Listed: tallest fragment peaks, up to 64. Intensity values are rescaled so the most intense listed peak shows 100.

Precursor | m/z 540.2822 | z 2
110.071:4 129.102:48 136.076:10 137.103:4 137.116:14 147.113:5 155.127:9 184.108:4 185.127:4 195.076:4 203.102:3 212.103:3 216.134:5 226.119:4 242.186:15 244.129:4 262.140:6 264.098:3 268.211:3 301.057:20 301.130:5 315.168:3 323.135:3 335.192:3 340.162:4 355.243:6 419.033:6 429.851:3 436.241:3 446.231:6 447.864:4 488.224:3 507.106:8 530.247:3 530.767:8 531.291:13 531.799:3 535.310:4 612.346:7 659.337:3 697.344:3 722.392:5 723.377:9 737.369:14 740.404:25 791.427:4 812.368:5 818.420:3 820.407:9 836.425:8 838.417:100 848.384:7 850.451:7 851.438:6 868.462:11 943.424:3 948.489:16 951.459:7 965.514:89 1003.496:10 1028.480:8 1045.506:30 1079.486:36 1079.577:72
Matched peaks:
mz,ion
155.127,y(1)
268.211,y(2)
355.243,y(3)
612.346,y(5)
740.404,y(6)
868.462,y(7)
965.514,y(8)
212.103,b(2)
340.162,b(3)
137.116,y(1)-H2O
722.392,y(6)-H2O
723.377,y(6)-NH3
850.451,y(7)-H2O
851.438,y(7)-NH3
948.489,y(8)-NH3
195.076,b(2)-NH3
323.135,b(3)-NH3
184.108,a(2)
Hits:
1) NPQQQESLK[Label:13C(6)15N(2)] (0.99)
Modified residues: a heavy SILAC label on K9 | Chemical formula: C38[13C]6H74N12[15N]2O17 | Monoisotopic mass: 1078.5498 Da | Precursor error: +0.0 ppm | Backbone bonds with an ion: 7 of 8 | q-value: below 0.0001 | Protein: BAG family molecular chaperone regulator 2 (BAG2, O95816) | Organism: Homo sapiens

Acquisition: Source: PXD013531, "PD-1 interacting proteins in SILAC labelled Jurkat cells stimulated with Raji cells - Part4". Sample source (organism): Homo sapiens. Conditions of this sample: strain: Jurkat T cells with heavy-labelled Raji B cells; material: PD-1-OST affinity-purified complexes from cell lysate; extract: Strep-Tactin affinity purification. The sample was digested using trypsin. The measurements were made on Orbitrap Fusion Lumos. Fragment peaks have been charge-reduced to 1+ wherever their charge could be determined.